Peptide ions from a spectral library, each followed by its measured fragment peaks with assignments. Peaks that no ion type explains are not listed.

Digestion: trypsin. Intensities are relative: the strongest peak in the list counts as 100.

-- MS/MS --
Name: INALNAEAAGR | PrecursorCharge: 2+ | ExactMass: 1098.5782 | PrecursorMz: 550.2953
[158.092, 23] y1-NH3
[175.118, 41] y1
[200.139, 20] a2
[211.108, 20] b2-NH3
[228.134, 100] b2
[271.176, 29] a3
[286.150, 16] y3-NH3
[299.172, 69] b3
[303.176, 13] y3
[374.215, 34] y4
[503.257, 32] y5
[574.298, 46] y6
[671.314, 19] y7-NH3
[688.335, 84] y7
[801.424, 48] y8
[872.455, 59] y9
[986.500, 21] y10
Match confidence: confident

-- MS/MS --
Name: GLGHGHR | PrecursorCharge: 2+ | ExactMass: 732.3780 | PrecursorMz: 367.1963
[143.118, 100] a2
[157.108, 2] y1-H2O
[158.092, 7] y1-NH3
[167.093, 25] internal GH-CO
[171.113, 18] b2
[175.119, 64] y1
[195.088, 36] internal GH
[252.107, 4] internal GHG
[253.632, 52] y4++
[282.143, 36] y5++
[295.151, 5] y2-NH3
[312.178, 13] y2
[332.147, 2] internal HGH
[337.198, 9] a4
[338.685, 7] y6++
[352.172, 11] y3-NH3
[358.190, 5] precursor-H2O++
[365.193, 2] b4
[369.199, 82] y3
[389.167, 4] internal GHGH
[422.213, 3] b5
[489.234, 2] y4-NH3
[506.258, 20] y4
[546.253, 8] y5-NH3
[563.280, 75] y5
Match confidence: confident

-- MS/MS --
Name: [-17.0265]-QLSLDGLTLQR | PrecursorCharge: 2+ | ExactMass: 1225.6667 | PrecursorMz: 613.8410
[158.093, 7] y1-NH3
[173.128, 50] internal LS-CO
[175.119, 47] y1
[183.112, 7] internal LS-H2O
[197.129, 8] a2
[201.124, 31] internal LS
[215.140, 7] internal LT
[225.123, 11] b2
[229.118, 7] internal LD
[286.147, 9] y2-NH3
[294.145, 6] b3-H2O
[303.177, 23] y2
[312.155, 30] b3
[316.150, 18] internal SLD
[397.244, 10] a4
[407.228, 8] b4-H2O
[416.264, 27] y3
[425.238, 6] b4
[517.310, 80] y4
[630.396, 11] y5
[687.413, 100] y6
[784.427, 17] y7-H2O
[802.440, 96] y7
Match confidence: confident